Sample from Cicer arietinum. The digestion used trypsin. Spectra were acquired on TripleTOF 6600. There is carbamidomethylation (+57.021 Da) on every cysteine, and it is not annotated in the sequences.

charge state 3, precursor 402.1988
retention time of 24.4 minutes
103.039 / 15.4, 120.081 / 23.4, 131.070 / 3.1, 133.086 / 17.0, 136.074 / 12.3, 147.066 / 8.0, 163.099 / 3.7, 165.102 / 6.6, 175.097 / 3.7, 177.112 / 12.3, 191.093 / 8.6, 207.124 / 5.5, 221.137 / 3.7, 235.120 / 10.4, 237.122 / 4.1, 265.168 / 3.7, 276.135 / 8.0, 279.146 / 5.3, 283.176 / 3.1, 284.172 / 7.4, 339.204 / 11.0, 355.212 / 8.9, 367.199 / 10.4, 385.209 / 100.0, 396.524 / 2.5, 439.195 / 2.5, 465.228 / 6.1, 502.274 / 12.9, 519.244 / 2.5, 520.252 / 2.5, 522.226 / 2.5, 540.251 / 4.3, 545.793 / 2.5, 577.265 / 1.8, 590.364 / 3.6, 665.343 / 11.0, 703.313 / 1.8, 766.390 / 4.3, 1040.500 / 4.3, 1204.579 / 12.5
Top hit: FQYTYFAHK (almost certain)
Theoretical neutral mass: 1203.5713 Da; Precursor mass error: +2.7 ppm; Share of listed intensity explained: 34%; Bond coverage: 6 of 8; Taxon: Cicer arietinum
Assignments: 120.081 (immonium F) | 136.074 (immonium Y) | 276.135 (b2) | 284.172 (y2) | 355.212 (y3) | 396.524 (precursor-NH3(3+)) | 439.195 (b3) | 465.228 (y7(2+)) | 502.274 (y4) | 520.252 (y8-H2O(2+)) | 522.226 (b4-H2O) | 540.251 (b4) | 665.343 (y5) | 703.313 (b5) | 766.390 (y6) | 1040.500 (y8-NH3) | 1204.579 (precursor)